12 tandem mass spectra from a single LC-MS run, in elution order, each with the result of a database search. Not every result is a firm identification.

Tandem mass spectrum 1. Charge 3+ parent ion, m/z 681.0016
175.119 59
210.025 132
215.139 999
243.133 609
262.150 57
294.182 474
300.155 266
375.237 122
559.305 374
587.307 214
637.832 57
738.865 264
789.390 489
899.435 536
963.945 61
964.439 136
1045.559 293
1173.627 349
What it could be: {"IEGYTDSTGAGEENLKLSR with an M+1 precursor": "75%", "IEGYTDSTGAAEDNLKLSR with an M+1 precursor": "20%"}
More than one peptide fits the precursor and some of the fragments.
Peak labels for the first candidate: 175.119 is y1, 215.139 is a2, 243.133 is b2, 262.150 is y2, 300.155 is b3, 375.237 is y3, 587.307 is y11++, 637.832 is y12++, 738.865 is y14++, 789.390 is y15++, 899.435 is y17++, 963.945 is y18++, 964.439 is y18++ isotope, 1045.559 is y9, 1173.627 is y11

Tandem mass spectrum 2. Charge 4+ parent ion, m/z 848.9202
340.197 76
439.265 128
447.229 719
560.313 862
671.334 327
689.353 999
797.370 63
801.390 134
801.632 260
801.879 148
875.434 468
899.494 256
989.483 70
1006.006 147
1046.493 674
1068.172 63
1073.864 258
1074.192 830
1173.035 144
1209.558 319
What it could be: {"AVPNKVSISGHTDAKPYAGTGEYGNWELSANR with an M+3 precursor": "60%", "AVPNKISISGHTDAKPYAGTGDYGNWELSANR with an M+3 precursor": "25%"}
More than one peptide fits the precursor and some of the fragments.
Peak labels for the first candidate: 340.197 is b7-NH3++, 439.265 is internal VPNK, 447.229 is y4, 560.313 is y5, 671.334 is y6-H2O, 689.353 is y6, 875.434 is y7, 989.483 is y8, 1046.493 is y9, 1073.864 is y30+++, 1074.192 is y30+++ isotope, 1209.558 is y10

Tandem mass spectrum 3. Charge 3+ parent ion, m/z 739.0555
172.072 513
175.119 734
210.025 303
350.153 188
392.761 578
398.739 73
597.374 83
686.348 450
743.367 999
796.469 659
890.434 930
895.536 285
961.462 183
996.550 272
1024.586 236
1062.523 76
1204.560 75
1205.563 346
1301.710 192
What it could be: {"LREVVAQVEQTAFGPAQNEK with an M+1 precursor": "90%"}
PTMs: none
Chemical formula: C96H156N28O32
Explained intensity: 55%
Organism: Pseudomonas putida
Peak labels: 398.739 is b7++, 597.374 is b5, 686.348 is y6, 743.367 is y7, 796.469 is b7, 890.434 is y8, 895.536 is b8, 961.462 is y9, 1024.586 is b9, 1062.523 is y10

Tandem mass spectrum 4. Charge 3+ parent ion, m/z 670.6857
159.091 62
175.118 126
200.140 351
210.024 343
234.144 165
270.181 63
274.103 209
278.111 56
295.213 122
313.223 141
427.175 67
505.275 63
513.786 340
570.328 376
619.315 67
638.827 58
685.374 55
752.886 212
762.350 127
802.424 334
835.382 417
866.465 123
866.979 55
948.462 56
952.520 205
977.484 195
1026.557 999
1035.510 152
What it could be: {"YNKVIDLWSKANDEVSK with an M+1 precursor": "90%"}
PTMs: none
Chemical formula: C90H141N23O29
Explained intensity: 25%
Organism: Pseudomonas putida
Peak labels: 159.091 is Imm-W, 234.144 is y2, 278.111 is b2, 505.275 is b4, 638.827 is y11++, 752.886 is y13++, 762.350 is y7, 802.424 is y14++, 866.465 is y15++, 977.484 is y9

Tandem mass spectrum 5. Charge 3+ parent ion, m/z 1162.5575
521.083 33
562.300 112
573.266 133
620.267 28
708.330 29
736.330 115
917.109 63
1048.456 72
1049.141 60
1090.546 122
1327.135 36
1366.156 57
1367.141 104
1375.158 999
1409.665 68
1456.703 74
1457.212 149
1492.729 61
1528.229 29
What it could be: {"MGIEAAYPPFNNKDASGNVVGFDKDIGDALC(+57.02)AK with an M+1 precursor": "60%"}
Peak labels: 562.300 is y5, 573.266 is b6, 708.330 is b13-H2O++, 736.330 is b7, 1090.546 is y10, 1366.156 is y26-H2O++, 1367.141 is b26-H2O++, 1375.158 is y26++, 1409.665 is y13, 1456.703 is y27++, 1457.212 is y27++ isotope

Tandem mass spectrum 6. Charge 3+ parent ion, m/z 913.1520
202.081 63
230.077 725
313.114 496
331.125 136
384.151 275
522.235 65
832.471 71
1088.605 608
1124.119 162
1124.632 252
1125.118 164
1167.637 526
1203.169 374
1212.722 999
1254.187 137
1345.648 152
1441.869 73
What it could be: {"NDTASAGC(+57.02)QLYLTKPLGIGILTTAEK with an M+2 precursor": "90%"}
PTMs: carbamidomethylation on C8
Chemical formula: C119H199N31O40S
Explained intensity: 85%
Organism: Pseudomonas putida
Peak labels: 202.081 is a2, 230.077 is b2, 313.114 is b3-H2O, 331.125 is b3, 384.151 is b4-H2O, 832.471 is y8, 1088.605 is y20++, 1124.119 is y21++, 1167.637 is y22++, 1203.169 is y23++, 1212.722 is y12, 1441.869 is y14

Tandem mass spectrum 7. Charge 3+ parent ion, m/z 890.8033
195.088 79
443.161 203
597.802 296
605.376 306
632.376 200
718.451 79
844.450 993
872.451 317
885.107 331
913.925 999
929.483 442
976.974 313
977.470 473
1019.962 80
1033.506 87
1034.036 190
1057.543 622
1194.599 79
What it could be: {"HGLALLLGSTAN(+0.98)DVLHGAPC(+57.02)DVLAVR": "50%"}
Peak labels: 195.088 is b2, 597.802 is y11++, 605.376 is b6, 718.451 is b7, 929.483 is y8, 976.974 is y19++, 977.470 is y19++ isotope, 1033.506 is y20++, 1057.543 is y10, 1194.599 is y11

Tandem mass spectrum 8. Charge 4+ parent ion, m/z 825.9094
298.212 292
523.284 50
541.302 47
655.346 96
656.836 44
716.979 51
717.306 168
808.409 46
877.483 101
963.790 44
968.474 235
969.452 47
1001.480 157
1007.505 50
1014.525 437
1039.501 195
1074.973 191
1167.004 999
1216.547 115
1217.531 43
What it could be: {"ALLLDTLKVPSPDC(+57.02)YLRPEGMSWEEHSR with an M+1 precursor": "30%", "ALLLDTIKVPSPDC(+57.02)YLRPEGMSWEEHSR with an M+1 precursor": "30%"}
The sequence fits with Ile and with Leu.
Peak labels for the first candidate: 298.212 is b3, 716.979 is y17+++, 963.790 is y24+++, 1001.480 is y25+++, 1074.973 is y17++, 1167.004 is y19++, 1216.547 is y20++

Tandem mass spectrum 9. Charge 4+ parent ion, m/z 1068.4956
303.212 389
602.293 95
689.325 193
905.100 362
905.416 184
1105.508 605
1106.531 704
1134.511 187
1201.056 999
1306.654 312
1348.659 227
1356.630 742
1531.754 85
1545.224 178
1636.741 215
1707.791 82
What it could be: {"AGYTVDYVSPQGGYVPVDPHSLQMAPDLDWQWYDDKR with an M+2 precursor": "45%", "AGYTVDYVSPEGGYVPVDPHSLQMAPDLDWQWYDDKR with an M+1 precursor": "10%"}
More than one peptide fits the precursor and some of the fragments.
Peak labels for the first candidate: 303.212 is y2, 602.293 is internal PQGGYV, 1201.056 is y19++, 1356.630 is y22++, 1636.741 is y12, 1707.791 is y13

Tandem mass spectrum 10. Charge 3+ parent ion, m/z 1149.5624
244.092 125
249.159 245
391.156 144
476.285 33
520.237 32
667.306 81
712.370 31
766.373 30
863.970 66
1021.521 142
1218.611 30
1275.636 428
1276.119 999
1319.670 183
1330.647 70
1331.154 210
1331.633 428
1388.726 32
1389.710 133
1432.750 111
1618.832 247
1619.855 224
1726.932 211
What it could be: {"YIDQFVQPENYEEGIWLNALSESLEGSGKK with an M+3 precursor": "85%"}
PTMs: none
Chemical formula: C155H231N37O52
Explained intensity: 49%
Organism: Pseudomonas putida
Peak labels: 244.092 is internal DQ, 249.159 is a2, 391.156 is internal DQF, 476.285 is y5, 520.237 is b4, 667.306 is b5, 766.373 is b6, 1021.521 is y10, 1275.636 is y23++, 1319.670 is y13, 1330.647 is y24-H2O++, 1331.154 is y24-NH3++, 1432.750 is y14, 1618.832 is y15

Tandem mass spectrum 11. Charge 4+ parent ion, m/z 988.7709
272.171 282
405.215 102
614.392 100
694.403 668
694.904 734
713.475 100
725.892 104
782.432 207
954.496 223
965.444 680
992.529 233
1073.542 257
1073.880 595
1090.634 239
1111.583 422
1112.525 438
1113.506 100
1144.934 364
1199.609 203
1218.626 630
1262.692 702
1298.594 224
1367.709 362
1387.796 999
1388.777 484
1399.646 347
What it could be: {"LAIGYTLDELQNDITGGRTPASFEPSIDYVVTKLPR with an M+2 precursor": "50%", "LAIGYTLDELQN(+0.98)DITGGRTPASFEPSIDYVVTKLPR with an M+1 precursor": "10%"}
A deamidated peptide is hard to tell from a heavier isotope of the unmodified one.
Peak labels for the first candidate: 272.171 is y2, 405.215 is internal AIGY, 614.392 is y5, 694.403 is y12++, 694.904 is y12++ isotope, 713.475 is y6, 954.496 is y26+++, 1073.542 is y29+++, 1073.880 is y29+++ isotope, 1090.634 is y9, 1144.934 is y31+++, 1199.609 is b11-H2O, 1387.796 is y12

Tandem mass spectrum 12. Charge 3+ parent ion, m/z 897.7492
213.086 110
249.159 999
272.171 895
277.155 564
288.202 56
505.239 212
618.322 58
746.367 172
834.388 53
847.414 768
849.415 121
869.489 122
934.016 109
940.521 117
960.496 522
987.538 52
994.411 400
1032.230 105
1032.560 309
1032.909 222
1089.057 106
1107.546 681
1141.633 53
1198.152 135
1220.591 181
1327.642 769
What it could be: {"AAAYFADEEFGAQVLIC(+57.02)SEIGSEGR with an M+1 precursor": "55%"}
Peak labels: 505.239 is y5, 618.322 is y6, 834.388 is y8, 994.411 is y9, 1220.591 is y11

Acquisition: The material is from Pseudomonas putida KT2440. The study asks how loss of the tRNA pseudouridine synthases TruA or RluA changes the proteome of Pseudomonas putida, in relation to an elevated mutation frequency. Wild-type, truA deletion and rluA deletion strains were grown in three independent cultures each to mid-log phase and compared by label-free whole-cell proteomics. Sample details: strain: PaW85 (KT2440 isogenic); material: whole cells; genotype: truA deletion; medium: M9 glucose + casamino acids; time: mid-log phase. Cleavage enzyme: trypsin. Measurements were performed with LTQ Orbitrap XL as the instrument.